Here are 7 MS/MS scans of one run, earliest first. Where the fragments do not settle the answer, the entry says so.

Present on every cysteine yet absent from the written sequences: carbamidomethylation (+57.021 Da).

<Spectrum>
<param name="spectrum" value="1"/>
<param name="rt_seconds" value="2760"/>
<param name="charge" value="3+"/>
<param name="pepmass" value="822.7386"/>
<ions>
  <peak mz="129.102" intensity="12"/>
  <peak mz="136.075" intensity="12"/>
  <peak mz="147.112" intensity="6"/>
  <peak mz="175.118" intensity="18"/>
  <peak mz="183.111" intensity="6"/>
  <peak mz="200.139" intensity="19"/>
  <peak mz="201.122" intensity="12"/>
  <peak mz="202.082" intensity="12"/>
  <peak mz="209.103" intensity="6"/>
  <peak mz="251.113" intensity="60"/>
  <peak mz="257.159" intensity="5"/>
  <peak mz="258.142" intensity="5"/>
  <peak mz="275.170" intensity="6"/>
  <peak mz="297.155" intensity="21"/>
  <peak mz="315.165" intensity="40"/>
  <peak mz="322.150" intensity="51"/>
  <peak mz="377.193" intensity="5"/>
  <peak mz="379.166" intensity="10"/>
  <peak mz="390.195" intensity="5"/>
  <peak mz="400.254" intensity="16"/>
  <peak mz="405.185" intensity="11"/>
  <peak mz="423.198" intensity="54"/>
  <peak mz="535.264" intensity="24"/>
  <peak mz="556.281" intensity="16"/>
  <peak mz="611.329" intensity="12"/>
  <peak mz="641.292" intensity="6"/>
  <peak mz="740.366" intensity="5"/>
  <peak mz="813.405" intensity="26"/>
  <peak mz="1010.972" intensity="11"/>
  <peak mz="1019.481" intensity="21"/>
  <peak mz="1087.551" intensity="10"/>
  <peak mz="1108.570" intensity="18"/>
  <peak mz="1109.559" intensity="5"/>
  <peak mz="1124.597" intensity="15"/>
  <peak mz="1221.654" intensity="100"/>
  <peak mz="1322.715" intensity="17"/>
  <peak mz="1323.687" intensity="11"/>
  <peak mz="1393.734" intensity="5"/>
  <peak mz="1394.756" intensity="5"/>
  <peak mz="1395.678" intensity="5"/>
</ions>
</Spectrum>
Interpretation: ISNIPLDSETHNYQIVNHDQK picked at isotope +1
Confidence: 0.90
Share of listed intensity explained: 25%
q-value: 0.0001
Protein match: Kelch repeat and BTB (POZ) domain containing 7 (Kbtbd7, G5E8C2)
Residues the ladder does not order: I1-S2, P5-T10, H11-I15, N17-H18
Labelled peaks:
b3 315.165
y17++ 1019.481
b3-H2O 297.155
immonium Y 136.075
b2 201.122
y1-H2O 129.102
y17-NH3++ 1010.972
y1 147.112
b2-H2O 183.111
y2 275.170
y5 641.292
y2-NH3 258.142
y3 390.195
y11 1395.678
y2-H2O 257.159
y6 740.366

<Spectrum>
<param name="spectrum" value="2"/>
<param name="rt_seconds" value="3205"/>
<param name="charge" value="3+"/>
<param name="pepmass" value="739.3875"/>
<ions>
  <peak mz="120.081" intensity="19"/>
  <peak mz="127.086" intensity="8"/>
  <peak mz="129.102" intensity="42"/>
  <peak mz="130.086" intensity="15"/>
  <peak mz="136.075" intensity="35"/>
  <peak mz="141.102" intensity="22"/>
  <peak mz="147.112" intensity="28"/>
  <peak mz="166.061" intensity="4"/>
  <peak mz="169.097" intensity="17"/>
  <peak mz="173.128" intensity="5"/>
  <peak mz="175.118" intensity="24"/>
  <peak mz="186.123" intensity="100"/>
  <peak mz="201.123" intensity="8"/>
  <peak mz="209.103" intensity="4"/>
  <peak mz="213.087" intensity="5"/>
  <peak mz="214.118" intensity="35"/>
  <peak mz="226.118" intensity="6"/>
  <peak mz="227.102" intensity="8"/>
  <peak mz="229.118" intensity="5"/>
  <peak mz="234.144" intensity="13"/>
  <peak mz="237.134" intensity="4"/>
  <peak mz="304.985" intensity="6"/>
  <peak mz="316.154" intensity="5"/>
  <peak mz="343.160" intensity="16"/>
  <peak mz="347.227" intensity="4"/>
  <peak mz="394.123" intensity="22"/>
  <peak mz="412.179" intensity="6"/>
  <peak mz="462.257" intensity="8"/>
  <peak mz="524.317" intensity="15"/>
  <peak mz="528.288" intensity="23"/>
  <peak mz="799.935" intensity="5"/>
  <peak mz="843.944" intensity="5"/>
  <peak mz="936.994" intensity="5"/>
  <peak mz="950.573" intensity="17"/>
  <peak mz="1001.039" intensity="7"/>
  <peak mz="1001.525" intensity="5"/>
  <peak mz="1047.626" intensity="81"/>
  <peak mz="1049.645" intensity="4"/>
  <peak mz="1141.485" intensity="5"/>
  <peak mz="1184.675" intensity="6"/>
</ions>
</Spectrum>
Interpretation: NVESVSPESTHPPVLLPGQAR picked at isotope +2
Confidence: 0.90
Share of listed intensity explained: 54%
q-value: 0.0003
Residues the ladder does not order: N1-V2, S4-S6, P7-T10, P13-L16, P17-A20
Labelled peaks:
a2 186.123
y10 1047.626
b2 214.118
y1 175.118
y5 528.288
y9 950.573
b3 343.160
y10++ 524.317
internal-PE 227.102
internal-VE-CO 201.123
b4-H2O 412.179
y11 1184.675
internal-VE 229.118
y15++ 799.935

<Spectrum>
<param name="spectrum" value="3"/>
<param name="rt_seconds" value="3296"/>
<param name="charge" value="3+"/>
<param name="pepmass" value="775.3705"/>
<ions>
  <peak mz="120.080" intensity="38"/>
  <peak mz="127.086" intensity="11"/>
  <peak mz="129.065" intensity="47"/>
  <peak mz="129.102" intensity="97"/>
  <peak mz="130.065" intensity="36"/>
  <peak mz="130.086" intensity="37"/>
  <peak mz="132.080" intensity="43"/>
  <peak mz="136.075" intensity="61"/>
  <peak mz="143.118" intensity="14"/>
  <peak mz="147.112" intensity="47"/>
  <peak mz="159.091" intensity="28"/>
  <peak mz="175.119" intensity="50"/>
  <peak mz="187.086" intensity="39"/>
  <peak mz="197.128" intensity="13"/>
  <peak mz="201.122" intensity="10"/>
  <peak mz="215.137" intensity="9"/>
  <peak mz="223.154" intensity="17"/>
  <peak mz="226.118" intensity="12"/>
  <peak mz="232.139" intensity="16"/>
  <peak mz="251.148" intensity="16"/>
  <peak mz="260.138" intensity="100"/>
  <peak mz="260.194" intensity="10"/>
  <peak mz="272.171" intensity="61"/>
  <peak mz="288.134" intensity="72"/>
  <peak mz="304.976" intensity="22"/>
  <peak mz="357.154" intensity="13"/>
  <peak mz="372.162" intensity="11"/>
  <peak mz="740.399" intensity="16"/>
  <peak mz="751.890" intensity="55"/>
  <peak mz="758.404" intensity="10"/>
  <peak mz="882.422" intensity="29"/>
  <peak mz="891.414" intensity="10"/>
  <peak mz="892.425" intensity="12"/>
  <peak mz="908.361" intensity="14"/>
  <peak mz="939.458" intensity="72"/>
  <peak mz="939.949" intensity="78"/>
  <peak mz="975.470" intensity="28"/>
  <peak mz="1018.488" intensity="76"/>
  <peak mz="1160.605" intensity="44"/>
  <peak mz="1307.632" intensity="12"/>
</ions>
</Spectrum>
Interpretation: TWSAPYDGERPPPEPNPLGSR picked at isotope +1
Confidence: 0.90
Share of listed intensity explained: 44%
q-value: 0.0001
Protein match: FHF complex subunit HOOK-interacting protein 1B (Fhip1b, Q3U2I3)
Residues the ladder does not order: T1-W2, S3-A4, P5-D7, G8-R10, P11-E14, P15-S20
Labelled peaks:
a2 260.138
y19++ 1018.488
b2 288.134
y17++ 939.458
immonium Y 136.075
y14++ 751.890
y1 175.119
y11 1160.605
y16-NH3++ 882.422
immonium W 159.091
y7 740.399
b3-H2O 357.154

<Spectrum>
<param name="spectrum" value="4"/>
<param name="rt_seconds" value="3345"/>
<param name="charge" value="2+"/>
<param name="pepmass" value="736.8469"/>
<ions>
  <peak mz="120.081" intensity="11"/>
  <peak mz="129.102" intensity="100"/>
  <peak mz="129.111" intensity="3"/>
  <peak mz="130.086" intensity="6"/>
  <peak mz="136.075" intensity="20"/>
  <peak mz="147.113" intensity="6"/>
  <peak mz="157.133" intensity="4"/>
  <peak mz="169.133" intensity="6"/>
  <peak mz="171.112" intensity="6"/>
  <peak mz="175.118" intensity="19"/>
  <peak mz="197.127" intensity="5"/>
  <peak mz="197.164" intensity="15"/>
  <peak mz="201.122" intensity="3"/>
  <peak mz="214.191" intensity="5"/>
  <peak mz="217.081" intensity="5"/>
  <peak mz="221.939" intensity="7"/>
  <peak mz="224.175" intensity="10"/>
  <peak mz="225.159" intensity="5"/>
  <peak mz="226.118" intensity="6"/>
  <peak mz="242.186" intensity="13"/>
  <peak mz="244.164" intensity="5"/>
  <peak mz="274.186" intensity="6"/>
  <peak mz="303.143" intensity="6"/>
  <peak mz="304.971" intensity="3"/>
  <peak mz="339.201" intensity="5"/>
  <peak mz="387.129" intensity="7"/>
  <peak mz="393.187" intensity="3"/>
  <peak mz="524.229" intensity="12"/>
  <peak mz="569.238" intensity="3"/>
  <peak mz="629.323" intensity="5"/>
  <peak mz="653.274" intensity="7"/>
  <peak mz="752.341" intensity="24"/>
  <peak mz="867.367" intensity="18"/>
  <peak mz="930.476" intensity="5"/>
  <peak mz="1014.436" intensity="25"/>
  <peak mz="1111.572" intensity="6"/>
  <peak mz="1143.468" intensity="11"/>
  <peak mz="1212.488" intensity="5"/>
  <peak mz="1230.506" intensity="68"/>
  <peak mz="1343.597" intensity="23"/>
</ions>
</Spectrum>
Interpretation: KLSEFDVEMSMR picked at isotope +1
Confidence: 0.99
Share of listed intensity explained: 53%
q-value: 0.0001
Protein match: Thimet oligopeptidase (Thop1, Q8C1A5)
Residues the ladder does not order: S10-M11
Labelled peaks:
y10 1230.506
y8 1014.436
y6 752.341
y11 1343.597
y1 175.118
y7 867.367
b2 242.186
y4 524.229
immonium F 120.081
y9 1143.468
b2-H2O 224.175
y5 653.274
a2 214.191
internal-SE 217.081
b2-NH3 225.159
y10-H2O 1212.488
internal-LS 201.122
y3 393.187

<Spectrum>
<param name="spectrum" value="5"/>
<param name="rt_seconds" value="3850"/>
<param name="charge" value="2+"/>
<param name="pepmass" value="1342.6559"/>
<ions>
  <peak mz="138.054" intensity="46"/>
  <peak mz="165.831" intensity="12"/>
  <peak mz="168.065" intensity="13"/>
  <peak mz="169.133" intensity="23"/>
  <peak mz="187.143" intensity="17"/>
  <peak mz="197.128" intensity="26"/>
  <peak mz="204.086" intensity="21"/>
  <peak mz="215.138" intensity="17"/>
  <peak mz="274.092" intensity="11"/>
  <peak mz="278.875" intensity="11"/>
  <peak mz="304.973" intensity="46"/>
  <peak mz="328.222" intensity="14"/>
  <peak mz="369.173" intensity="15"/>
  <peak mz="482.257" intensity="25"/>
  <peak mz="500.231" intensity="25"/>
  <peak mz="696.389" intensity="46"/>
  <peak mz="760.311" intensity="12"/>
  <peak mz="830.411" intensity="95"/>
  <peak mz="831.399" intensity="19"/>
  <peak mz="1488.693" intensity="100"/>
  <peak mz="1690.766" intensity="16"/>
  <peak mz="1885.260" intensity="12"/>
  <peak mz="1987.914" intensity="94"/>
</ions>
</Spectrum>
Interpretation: TLLGDPVPSLSDPASTSSQPGSQSQAR picked at isotope +1
Confidence: 0.60
Labelled peaks:
y15 1488.693
y8 830.411
y20 1987.914
b7 696.389
b2-H2O 197.128
internal-PSLSD 500.231
b5-H2O 482.257
a2 187.143
b2 215.138
y17 1690.766
internal-GDPV 369.173
b3 328.222

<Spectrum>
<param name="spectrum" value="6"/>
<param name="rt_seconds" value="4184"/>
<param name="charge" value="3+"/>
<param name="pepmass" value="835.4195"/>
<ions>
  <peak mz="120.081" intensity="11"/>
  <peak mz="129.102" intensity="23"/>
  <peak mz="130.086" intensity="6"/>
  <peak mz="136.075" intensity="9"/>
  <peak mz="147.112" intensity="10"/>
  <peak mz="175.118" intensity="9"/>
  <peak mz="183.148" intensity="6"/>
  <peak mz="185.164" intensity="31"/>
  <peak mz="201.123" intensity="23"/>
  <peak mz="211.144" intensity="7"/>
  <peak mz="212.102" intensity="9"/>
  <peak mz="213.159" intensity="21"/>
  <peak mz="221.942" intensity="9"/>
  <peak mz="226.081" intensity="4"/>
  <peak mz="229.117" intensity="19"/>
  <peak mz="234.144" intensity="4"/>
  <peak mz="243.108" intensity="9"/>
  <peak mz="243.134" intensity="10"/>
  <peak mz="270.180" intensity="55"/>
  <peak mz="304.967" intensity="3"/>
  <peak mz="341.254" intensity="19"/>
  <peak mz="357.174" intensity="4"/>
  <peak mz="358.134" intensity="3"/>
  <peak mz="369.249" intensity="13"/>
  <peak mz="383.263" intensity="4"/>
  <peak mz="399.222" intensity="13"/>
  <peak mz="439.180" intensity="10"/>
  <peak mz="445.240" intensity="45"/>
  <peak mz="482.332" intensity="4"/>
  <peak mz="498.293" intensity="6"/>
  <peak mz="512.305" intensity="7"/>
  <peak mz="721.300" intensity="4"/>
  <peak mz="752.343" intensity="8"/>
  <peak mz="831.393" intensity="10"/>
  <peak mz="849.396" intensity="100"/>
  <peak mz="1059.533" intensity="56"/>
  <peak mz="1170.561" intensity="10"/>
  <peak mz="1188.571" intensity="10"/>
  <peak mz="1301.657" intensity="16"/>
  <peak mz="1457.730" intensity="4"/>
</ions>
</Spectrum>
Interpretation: VENQDLQVQLGHALQQAADPNSK picked at isotope +1
Confidence: 0.60
Labelled peaks:
y4 445.240
y1-H2O 129.102
a2 201.123
b2 229.117
b22-NH3++ 1170.561
y1 147.112
y1-NH3 130.086
y2 234.144

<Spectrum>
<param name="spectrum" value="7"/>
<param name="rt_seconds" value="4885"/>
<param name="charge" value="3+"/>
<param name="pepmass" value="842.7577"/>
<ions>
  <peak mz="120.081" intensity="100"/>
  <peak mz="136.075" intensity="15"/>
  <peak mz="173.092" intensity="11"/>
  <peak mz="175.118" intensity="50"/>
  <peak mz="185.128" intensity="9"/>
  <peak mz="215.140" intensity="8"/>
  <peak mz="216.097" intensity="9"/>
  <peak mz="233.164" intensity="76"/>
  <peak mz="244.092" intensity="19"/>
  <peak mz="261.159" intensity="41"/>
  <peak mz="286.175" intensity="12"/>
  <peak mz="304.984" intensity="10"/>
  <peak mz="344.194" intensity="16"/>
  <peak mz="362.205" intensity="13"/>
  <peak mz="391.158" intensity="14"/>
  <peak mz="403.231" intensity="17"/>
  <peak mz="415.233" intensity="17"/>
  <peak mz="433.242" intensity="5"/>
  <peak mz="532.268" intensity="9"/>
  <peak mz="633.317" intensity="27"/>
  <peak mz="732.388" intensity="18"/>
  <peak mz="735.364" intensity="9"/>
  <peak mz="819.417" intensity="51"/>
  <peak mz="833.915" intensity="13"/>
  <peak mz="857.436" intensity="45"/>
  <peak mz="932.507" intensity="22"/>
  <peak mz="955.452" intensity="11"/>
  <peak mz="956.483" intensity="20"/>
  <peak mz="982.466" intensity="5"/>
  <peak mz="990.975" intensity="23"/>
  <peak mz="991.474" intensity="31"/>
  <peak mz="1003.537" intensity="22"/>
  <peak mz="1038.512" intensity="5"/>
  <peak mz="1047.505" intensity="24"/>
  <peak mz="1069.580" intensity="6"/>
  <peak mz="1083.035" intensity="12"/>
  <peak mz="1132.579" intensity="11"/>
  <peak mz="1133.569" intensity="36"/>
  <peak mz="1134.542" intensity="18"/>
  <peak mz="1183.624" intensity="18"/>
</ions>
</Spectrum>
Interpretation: FLTALAQDGVINEEALSVTELDR with a sodium ion in place of a proton (+21.982 Da) (unlocalised)
Confidence: 0.90
Protein match: Programmed cell death 6-interacting protein (Pdcd6ip, Q9WU78)
Labelled peaks:
immonium F 120.081
a2 233.164
y7 819.417
y1 175.118
b2 261.159
y21++ 1133.569
y18++ isotope 991.474
y5 633.317
y19++ 1047.505
y18++ 990.975
y9 1003.537
y8 932.507
internal-NE 244.092
y6 732.388
b4-H2O 415.233
y3 403.231
b3-H2O 344.194
b3 362.205
internal-LTA 286.175
y20++ 1083.035
internal-TA 173.092
y17++ 955.452
y10 1132.579
internal-AL 185.128
internal-NE-CO 216.097
y4 532.268
internal-LT 215.140
b4 433.242
y18-NH3++ 982.466
b10 1038.512

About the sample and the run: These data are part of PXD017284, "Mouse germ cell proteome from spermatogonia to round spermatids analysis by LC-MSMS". This sample is of Mus musculus origin. Recorded for this sample: material: male germ cells; fraction: fraction 2. Proteins were subjected to digestion with trypsin. Tandem mass spectra were obtained on Q Exactive HF by means of HCD fragmentation.